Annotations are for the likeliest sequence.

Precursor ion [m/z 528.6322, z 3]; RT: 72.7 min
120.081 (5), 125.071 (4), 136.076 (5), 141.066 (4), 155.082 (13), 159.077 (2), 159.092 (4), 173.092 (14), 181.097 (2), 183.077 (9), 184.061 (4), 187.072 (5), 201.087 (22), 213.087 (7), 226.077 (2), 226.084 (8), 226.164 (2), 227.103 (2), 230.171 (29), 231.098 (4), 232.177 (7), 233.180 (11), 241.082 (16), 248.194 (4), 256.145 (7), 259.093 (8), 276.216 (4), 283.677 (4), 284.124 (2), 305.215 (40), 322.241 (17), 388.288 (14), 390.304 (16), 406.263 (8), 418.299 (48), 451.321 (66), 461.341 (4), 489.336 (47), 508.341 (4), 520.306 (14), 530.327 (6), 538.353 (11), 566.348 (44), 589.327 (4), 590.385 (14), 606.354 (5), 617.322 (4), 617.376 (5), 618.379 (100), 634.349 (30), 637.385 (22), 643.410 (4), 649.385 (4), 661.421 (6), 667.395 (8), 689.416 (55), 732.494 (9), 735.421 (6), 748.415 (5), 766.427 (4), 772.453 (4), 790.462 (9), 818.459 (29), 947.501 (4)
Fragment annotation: y1 = 451.321, y1++ = 226.164, y2 = 566.348, y2++ = 283.677, y3 = 637.385, y4 = 766.427, b1 = 418.299, b2 = 489.336, b3 = 618.379, b4 = 689.416, b5 = 818.459, b6 = 947.501, y4-H2O = 748.415, a1 = 390.304, a2 = 461.341, a3 = 590.385, a4 = 661.421, a5 = 790.462, internal AD-CO = 159.077, internal AE-CO = 173.092, internal AE-H2O = 183.077, internal AD = 187.072, internal AE = 201.087, internal EE-CO = 231.098, internal EE-H2O = 241.082, internal EE = 259.093, intact tag = 305.215
Interpretation: (tmtpro)-LAEAEEADK(tmtpro) (prob. 0.99)
Chemical formula: C56[13C]14H116N12[15N]4O24 | Calculated mass: 1582.8699 Da | Bond coverage: 8 of 8 | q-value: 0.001 | Protein: Transferrin receptor protein 1 (Tfrc, Q99376) | Organism: Rattus norvegicus | Residues whose order the peaks leave open: none

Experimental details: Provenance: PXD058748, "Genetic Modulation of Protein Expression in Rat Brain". This one is from Rattus norvegicus. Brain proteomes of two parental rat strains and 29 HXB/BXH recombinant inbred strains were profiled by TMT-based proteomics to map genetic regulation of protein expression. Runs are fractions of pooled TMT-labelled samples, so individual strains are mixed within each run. Recorded for this sample: material: whole brain. Proteolysis was carried out with trypsin. Instrument and fragmentation method: Orbitrap Fusion, HCD.